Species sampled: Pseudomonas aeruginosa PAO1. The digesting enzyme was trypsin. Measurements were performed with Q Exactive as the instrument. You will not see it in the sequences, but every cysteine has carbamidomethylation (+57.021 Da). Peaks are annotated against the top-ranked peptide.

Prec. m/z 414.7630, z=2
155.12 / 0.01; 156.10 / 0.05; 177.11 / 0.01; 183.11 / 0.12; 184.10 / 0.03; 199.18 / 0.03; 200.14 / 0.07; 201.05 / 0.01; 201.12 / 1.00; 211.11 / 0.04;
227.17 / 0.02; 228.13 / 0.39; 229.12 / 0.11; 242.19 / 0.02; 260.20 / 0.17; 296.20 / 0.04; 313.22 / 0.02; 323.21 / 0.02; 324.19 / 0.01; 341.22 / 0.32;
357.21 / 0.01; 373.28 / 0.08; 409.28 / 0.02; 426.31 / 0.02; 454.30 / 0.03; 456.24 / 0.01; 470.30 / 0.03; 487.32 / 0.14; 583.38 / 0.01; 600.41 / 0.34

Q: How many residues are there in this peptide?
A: Number of residues: 7.

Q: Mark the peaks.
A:
199.18: int(LL-CO)
200.14: int(LN-CO)
201.12: a2
211.11: b2-H2O
227.17: int(LL)
228.13: int(LN)
229.12: b2
242.19: y2-H2O
260.20: y2
324.19: b3-H2O
341.22: int(LLN)
373.28: y3
454.30: int(LLNL)
456.24: b4
470.30: y4-NH3
487.32: y4
583.38: y5-NH3
600.41: y5

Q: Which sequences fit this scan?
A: {"DLLNLLK": "firm"}

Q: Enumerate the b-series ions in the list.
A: b2 and b4.

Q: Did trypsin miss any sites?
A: There are none.